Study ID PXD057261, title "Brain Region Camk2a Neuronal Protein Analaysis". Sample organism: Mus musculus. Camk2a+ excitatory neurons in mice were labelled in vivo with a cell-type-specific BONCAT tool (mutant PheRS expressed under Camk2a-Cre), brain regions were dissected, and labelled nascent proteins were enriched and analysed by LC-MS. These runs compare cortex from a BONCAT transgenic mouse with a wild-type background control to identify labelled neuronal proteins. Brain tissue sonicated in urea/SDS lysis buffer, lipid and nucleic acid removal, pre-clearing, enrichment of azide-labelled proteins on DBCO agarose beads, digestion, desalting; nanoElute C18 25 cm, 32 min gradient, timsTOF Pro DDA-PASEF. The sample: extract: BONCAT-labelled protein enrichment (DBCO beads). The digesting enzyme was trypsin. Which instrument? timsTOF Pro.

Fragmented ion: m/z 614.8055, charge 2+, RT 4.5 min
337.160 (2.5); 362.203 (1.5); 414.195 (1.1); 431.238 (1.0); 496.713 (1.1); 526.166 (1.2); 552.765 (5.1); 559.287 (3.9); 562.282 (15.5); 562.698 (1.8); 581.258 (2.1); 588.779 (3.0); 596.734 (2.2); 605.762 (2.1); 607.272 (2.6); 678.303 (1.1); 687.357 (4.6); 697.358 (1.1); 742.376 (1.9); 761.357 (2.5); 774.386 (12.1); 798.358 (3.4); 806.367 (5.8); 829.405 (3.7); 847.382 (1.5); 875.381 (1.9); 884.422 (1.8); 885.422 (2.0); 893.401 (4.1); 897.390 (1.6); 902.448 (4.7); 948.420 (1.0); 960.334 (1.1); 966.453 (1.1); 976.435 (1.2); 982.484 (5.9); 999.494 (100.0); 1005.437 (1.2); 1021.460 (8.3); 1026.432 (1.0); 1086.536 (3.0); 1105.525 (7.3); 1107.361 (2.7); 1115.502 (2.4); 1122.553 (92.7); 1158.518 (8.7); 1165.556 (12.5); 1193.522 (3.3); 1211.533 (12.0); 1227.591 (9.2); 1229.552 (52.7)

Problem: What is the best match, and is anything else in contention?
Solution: TQPQSQQQQR, 0.99

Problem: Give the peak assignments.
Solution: 431.238: y3+; 559.287: y4+; 687.357: y5+; 774.386: y6+; 884.422: y7-H2O+; 885.422: y7-NH3+; 902.448: y7+; 982.484: y8-NH3+; 999.494: y8+

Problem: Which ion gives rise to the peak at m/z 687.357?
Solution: m/z 687.357 is due to y5+, that is, the last 5 residues (QQQQR), charge 1+.